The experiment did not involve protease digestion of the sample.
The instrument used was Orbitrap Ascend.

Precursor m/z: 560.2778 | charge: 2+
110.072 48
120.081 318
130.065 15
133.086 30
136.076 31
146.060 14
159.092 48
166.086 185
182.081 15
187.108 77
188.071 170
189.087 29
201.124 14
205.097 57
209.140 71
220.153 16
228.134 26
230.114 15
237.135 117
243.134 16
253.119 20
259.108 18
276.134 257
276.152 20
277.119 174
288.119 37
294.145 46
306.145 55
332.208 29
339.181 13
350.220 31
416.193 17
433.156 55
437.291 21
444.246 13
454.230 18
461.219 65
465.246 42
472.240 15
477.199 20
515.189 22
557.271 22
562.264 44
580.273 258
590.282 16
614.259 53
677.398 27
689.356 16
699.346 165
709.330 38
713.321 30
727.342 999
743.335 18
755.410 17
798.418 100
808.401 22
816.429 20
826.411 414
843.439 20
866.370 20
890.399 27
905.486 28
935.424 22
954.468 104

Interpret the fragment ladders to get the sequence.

The uncharged mass of the precursor at m/z 560.2778 (2+) is 1118.541 Da.

b series, read from the N-terminus, starting from a proton (1.007):
b2 237.135: +236.128 = possibly H + V
b3 350.220: +113.085 = L/I
b4 465.246: +115.026 = D
b5 580.273: +115.027 = D
b6 727.342: +147.069 = F
b7 826.411: +99.069 = V
b8 954.468: +128.057 = Q
Last b -> MH+ - H2O (whole peptide): 147.07 = F

Reading, N- to C-terminus: {236.128}LDDFVQF (unresolved stretches are given as masses). L is written for L/I.

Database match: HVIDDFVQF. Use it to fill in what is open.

Gap 236.128 -> HV (236.127)
Whole peptide: calculated 1118.540 Da, measured 1118.541.

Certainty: 99%
Marked peaks: 166.086 -> y1 | 294.145 -> y2 | 237.135 -> b2 | 350.220 -> b3 | 465.246 -> b4 | 580.273 -> b5 | 727.342 -> b6 | 826.411 -> b7 | 954.468 -> b8 | 276.134 -> y2-H2O | 277.119 -> y2-NH3 | 332.208 -> b3-H2O | 562.264 -> b5-H2O | 709.330 -> b6-H2O | 808.401 -> b7-H2O | 209.140 -> a2 | 699.346 -> a6 | 798.418 -> a7 | 228.134 -> internal VQ | 477.199 -> internal DDFV | 110.072 -> imm. H | 120.081 -> imm. F